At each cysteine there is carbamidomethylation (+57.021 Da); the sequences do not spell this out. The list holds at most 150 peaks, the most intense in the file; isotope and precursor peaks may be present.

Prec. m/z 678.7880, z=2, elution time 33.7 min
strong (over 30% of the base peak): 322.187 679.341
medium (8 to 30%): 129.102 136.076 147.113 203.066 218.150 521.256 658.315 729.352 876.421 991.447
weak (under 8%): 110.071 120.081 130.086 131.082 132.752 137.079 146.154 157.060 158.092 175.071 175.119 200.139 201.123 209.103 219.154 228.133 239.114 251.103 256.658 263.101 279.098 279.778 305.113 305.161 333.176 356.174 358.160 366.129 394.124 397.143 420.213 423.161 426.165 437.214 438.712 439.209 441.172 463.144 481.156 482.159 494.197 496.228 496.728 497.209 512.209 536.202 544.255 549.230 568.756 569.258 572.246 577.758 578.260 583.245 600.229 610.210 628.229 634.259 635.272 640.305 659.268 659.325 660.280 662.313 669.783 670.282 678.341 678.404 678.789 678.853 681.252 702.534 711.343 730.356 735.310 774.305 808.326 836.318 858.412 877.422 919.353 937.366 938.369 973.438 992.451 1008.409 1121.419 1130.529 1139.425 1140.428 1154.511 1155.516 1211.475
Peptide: SDYDFAHTSDAK
Estimated confidence: 0.99
Chemical formula: C58H81N15O23
Calculated monoisotopic mass: 1355.5630 Da
Precursor error: -1.1 ppm
Share of listed intensity explained: 58%
Backbone bonds with an ion: 11 of 11
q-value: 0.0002
Neutral mass: 1355.561 Da
Residues the ladder does not order: none
Matched peaks: Imm-Y (136.08) | y2 (218.15) | y6 (658.32) | y7 (729.35) | y9 (991.45) | y8 (876.42) | y1 (147.11) | y5 (521.26) | y1-H2O (129.10) | b2 (203.07) | internal DY (279.10) | b10 (1139.43) | y1-NH3 (130.09) | y10(2+) (577.76) | a2 (175.07) | precursor(2+) (678.79) | y10 (1154.51) | b4 (481.16) | Imm-H (110.07) | b8 (937.37) | y4 (420.21) | internal HTSD (441.17) | b10-H2O (1121.42) | internal DY-CO (251.10) | Imm-F (120.08) | b7 (836.32) | y2-H2O (200.14) | y8+i (877.42) | y6-H2O (640.31) | y8(2+) (438.71) | y10(2+)+i (578.26) | internal DYD (394.12) | internal HT (239.11) | y8-H2O (858.41) | y7+i (730.36) | b10+i (1140.43) | a7 (808.33) | y9+i (992.45) | internal AH (209.10) | b4-H2O (463.14) | b8-H2O (919.35) | y7-H2O (711.34) | y9(2+) (496.23) | y3 (333.18) | precursor-H2O(2+) (669.78) | b8+i (938.37) | y2+i (219.15) | b5 (628.23) | precursor-H2O(2+)+i (670.28) | y11(2+) (635.27) | b3 (366.13) | y10+i (1155.52) | Imm-Y+i (137.08) | b5-H2O (610.21) | y7-H2O(2+) (356.17) | internal YDF (426.17) | y9-H2O (973.44) | a5 (600.23) | y10-H2O(2+) (568.76) | b4+i (482.16) | internal DF (263.10) | b6-H2O (681.25) | y2-NH3 (201.12) | y9(2+)+i (496.73) | y10-H2O(2+)+i (569.26)

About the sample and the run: Conditions of this sample: organism: Brassica napus; material: rapeseed protein isolate; extract: alkaline extraction, acid precipitation, soluble at pH 7.2, ultrafiltration 3 kDa. The sample was digested using trypsin. The mass spectrometer used was Orbitrap Exploris 480, with HCD as the fragmentation method.